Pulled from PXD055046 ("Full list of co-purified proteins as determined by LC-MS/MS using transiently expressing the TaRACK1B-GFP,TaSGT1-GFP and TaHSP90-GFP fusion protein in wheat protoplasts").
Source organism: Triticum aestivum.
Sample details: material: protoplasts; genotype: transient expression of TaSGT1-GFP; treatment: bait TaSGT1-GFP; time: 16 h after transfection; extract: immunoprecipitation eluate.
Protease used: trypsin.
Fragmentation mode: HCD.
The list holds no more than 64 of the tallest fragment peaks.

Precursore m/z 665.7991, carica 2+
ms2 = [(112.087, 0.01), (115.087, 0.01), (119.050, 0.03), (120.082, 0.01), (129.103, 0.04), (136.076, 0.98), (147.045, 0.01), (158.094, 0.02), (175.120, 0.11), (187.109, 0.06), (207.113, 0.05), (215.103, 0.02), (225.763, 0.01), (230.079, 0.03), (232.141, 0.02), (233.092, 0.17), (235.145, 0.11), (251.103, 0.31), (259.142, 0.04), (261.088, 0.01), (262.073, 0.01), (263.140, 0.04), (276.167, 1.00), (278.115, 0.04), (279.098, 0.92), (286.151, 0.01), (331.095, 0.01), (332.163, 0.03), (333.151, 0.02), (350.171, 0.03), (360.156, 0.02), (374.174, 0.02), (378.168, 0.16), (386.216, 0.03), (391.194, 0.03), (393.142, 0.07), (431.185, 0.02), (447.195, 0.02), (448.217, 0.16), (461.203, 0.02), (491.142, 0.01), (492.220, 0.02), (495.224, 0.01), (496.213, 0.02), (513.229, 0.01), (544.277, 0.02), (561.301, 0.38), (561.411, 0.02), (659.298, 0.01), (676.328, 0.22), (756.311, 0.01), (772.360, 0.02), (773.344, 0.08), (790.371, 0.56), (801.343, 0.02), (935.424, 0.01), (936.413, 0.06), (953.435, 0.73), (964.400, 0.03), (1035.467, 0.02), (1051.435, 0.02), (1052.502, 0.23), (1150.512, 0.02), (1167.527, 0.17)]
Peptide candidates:
1. YDVYNDLGDTR, 0.99
PTMs: none; Chemical formula: C57H83N15O22; Theoretical neutral mass: 1329.5837 Da; Mass error: -0.0 ppm; Explained intensity: 90%; Bonds covered: 10 of 10; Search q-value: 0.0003; Measured neutral mass: 1329.584 Da
Fragment annotation: 112.087 [R-NH3 immonium], 136.076 [Y immonium], 158.094 [y1-NH3], 175.120 [y1], 187.109 [internal DV-CO], 215.103 [internal DV], 230.079 [internal ND], 235.145 [internal VY-CO], 251.103 [a2], 259.142 [y2-NH3], 261.088 [b2-H2O], 263.140 [internal VY], 276.167 [y2], 278.115 [internal YN], 279.098 [b2], 350.171 [a3], 360.156 [b3-H2O], 378.168 [b3], 391.194 [y3], 393.142 [internal YND], 431.185 [y4-NH3], 448.217 [y4], 544.277 [y5-NH3], 561.301 [y5], 659.298 [y6-NH3], 676.328 [y6], 772.360 [y7-H2O], 773.344 [y7-NH3], 790.371 [y7], 935.424 [y8-H2O], 936.413 [y8-NH3], 953.435 [y8], 1035.467 [y9-NH3], 1052.502 [y9], 1150.512 [y10-NH3], 1167.527 [y10]